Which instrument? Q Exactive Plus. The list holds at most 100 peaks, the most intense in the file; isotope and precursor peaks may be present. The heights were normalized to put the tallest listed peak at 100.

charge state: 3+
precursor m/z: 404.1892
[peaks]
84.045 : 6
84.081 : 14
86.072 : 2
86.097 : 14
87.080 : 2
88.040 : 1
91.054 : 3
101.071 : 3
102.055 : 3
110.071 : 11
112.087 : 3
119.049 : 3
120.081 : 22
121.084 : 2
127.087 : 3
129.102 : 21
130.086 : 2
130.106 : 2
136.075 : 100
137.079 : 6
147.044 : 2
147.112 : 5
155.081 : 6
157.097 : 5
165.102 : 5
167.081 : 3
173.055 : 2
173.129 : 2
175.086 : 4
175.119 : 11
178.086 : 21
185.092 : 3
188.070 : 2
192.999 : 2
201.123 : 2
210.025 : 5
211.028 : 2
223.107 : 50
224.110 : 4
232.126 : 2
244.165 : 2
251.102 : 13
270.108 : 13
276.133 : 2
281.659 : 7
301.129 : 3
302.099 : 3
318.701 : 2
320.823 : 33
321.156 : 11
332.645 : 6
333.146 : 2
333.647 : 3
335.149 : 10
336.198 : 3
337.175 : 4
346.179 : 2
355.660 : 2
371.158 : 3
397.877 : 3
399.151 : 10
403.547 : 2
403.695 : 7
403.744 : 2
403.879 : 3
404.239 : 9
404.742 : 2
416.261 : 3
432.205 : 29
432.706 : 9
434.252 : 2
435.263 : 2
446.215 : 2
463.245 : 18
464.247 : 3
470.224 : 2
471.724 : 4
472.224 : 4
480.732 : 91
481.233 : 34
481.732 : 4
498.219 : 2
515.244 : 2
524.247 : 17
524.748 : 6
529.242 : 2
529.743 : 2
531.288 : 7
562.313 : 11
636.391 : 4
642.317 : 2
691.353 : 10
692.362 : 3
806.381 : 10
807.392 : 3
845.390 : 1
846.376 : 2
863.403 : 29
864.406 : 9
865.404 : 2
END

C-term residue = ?
Arginine [R].

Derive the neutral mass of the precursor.
The value is 1209.546 Da, the product of (m/z − 1.00728) and 3.

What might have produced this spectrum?
YSPGDEVKC(+57.02)R
Confidence: very high
Other candidates: none in contention

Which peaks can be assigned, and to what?
E-H2O immonium at 84.045 | K-NH3 immonium at 84.081 | D immonium at 88.040 | E immonium at 102.055 | R-NH3 immonium at 112.087 | int(PG-CO) at 127.087 | Y immonium at 136.075 | Y immonium M+1 at 137.079 | int(PG) at 155.081 | int(SP-CO) at 157.097 | int(SP-H2O) at 167.081 | int(GD) at 173.055 | y1 at 175.119 | int(SP) at 185.092 | a2 at 223.107 | a2 M+1 at 224.110 | y3++ at 232.126 | b2 at 251.102 | int(PGD) at 270.108 | y4++ at 281.659 | int(GDE) at 302.099 | y8+++ at 320.823 | y8+++ M+1 at 321.156 | y2 at 335.149 | y5-H2O++ at 337.175 | y5++ at 346.179 | int(PGDE) at 399.151 | y7++ at 432.205 | y7++ M+1 at 432.706 | y3-NH3 at 446.215 | y3 at 463.245 | y3 M+1 at 464.247 | y8-H2O++ at 471.724 | y8-H2O++ M+1 at 472.224 | y8++ at 480.732 | y8++ M+1 at 481.233 | y8++ M+2 at 481.732 | int(PGDEV) at 498.219 | y9-H2O++ at 515.244 | y9++ at 524.247 | y9++ M+1 at 524.748 | y4 at 562.313 | y5 at 691.353 | y5 M+1 at 692.362 | y6 at 806.381 | y6 M+1 at 807.392 | y7-H2O at 845.390 | y7-NH3 at 846.376 | y7 at 863.403 | y7 M+1 at 864.406 | y7 M+2 at 865.404